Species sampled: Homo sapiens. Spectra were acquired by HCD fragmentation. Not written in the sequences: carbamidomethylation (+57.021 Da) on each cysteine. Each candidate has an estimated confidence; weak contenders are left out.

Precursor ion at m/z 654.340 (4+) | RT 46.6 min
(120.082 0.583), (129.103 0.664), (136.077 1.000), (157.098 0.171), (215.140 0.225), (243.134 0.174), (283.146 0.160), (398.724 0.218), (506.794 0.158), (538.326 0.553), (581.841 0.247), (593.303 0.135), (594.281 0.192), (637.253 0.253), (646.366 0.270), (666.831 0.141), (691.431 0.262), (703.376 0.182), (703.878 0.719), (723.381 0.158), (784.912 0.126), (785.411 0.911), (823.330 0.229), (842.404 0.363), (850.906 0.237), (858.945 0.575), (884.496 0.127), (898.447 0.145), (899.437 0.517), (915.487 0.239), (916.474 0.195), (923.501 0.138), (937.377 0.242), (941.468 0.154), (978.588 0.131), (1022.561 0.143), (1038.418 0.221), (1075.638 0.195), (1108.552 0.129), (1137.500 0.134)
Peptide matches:
1. GVLEGDDVLFYDESPPPRPKLSAL, probable, 90%
Modified residues: none | Calculated monoisotopic mass: 2613.3326 Da | Share of listed intensity explained: 58% | Bond coverage: 10 of 23 | Protein match: Protein MCM10 homolog (MCM10, Q7L590) | Position in protein: 631-654 | Measured neutral mass: 2613.331 Da
Assignments:
mz,ion
978.59,y9
1075.64,y10 +P
538.33,y10++
581.84,y11++ +S
646.37,y12++ +E
703.88,y13++ +D
785.41,y14++ +Y
858.95,y15++ +F
915.49,y16++ +L
1108.55,y20++
157.10,b2 +GV
898.45,b9
129.10,a2
243.13,internal LE
120.08,Imm-F
136.08,Imm-Y